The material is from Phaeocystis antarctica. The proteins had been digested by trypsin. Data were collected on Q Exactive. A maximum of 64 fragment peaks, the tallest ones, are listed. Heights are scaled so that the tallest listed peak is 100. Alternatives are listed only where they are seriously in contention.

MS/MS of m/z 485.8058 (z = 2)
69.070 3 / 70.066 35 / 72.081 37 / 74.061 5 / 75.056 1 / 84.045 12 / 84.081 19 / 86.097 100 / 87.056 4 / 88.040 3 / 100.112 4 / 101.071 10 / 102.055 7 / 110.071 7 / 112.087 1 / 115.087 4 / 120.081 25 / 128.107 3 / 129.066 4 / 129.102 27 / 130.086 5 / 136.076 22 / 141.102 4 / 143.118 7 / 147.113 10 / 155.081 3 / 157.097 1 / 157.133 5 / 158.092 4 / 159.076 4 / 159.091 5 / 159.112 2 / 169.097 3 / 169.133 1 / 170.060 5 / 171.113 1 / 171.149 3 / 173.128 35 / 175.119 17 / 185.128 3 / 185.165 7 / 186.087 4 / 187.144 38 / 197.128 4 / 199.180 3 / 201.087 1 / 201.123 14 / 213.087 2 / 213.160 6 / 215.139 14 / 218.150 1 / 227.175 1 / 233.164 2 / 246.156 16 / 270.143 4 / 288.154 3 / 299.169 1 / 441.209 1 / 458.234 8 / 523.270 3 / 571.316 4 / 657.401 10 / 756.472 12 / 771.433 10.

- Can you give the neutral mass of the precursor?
  969.597 Da, from (m/z − 1.00728) × 2.

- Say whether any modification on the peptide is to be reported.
  No, there is none to report.

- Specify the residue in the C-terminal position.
  R (arginine).

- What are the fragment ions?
  imm L/I = 86.097, a2 = 187.144, imm V = 72.081, VG-CO internal = 129.102, y1 = 175.119, y2 = 246.156, b2 = 215.139, y7 = 756.472, imm Q-NH3 = 84.045, y6 = 657.401, imm Q = 101.071, GI-CO internal = 143.118, IV-CO internal = 185.165, IV internal = 213.160, a1 = 74.061, LA-CO internal = 157.133, y1-NH3 = 158.092, b2-H2O = 197.128, LA internal = 185.128, GI internal = 171.113, VG internal = 157.097, imm R-NH3 = 112.087, GIQ internal = 299.169

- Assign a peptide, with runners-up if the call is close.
  TIVGIQLAR
Certainty: high, 98%

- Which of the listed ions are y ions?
  y1, y2, y6 and y7.

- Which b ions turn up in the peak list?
  b2.

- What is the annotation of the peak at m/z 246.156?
  That peak, m/z 246.156, is y2: the last 2 residues (AR), charge 1+.